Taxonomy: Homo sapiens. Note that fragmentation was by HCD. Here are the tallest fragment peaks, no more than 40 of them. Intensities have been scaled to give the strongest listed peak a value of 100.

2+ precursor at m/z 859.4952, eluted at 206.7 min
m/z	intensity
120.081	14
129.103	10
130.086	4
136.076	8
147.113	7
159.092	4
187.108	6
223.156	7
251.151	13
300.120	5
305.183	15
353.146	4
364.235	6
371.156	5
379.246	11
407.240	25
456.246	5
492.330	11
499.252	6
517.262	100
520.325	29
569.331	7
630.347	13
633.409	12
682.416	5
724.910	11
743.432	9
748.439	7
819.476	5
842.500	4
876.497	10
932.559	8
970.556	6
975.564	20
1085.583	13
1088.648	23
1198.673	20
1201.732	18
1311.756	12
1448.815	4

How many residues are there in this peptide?
Peptide length = 16 residues.

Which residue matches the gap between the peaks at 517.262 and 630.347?
A difference of 113.085 is observed; it matches leucine or isoleucine (L/I), residue mass 113.084.

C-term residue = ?
K = lysine.

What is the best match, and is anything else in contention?
#1 GVIHLIDQVLIPDSAK - 99%

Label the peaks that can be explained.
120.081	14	unknown
129.103	10	a2
130.086	4	y1-NH3
136.076	8	unknown
147.113	7	y1
159.092	4	unknown
187.108	6	unknown
223.156	7	IH-CO internal
251.151	13	IH internal
300.120	5	PDS internal
305.183	15	y3
353.146	4	unknown
364.235	6	IHL internal
371.156	5	PDSA internal
379.246	11	a4
407.240	25	b4
456.246	5	IDQV internal
492.330	11	a5
499.252	6	y5-H2O
517.262	100	y5
520.325	29	b5
569.331	7	unknown
630.347	13	y6
633.409	12	b6
682.416	5	unknown
724.910	11	y13^2
743.432	9	y7
748.439	7	b7
819.476	5	unknown
842.500	4	y8
876.497	10	b8
932.559	8	unknown
970.556	6	y9
975.564	20	b9
1085.583	13	y10
1088.648	23	b10
1198.673	20	y11
1201.732	18	b11
1311.756	12	y12
1448.815	4	y13

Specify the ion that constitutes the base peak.
m/z 517.262 is due to y5, that is, the last 5 residues (PDSAK), charge 1+.

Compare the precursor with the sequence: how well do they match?
Using the theoretical m/z of 859.4960, one obtains an error of -0.9 ppm.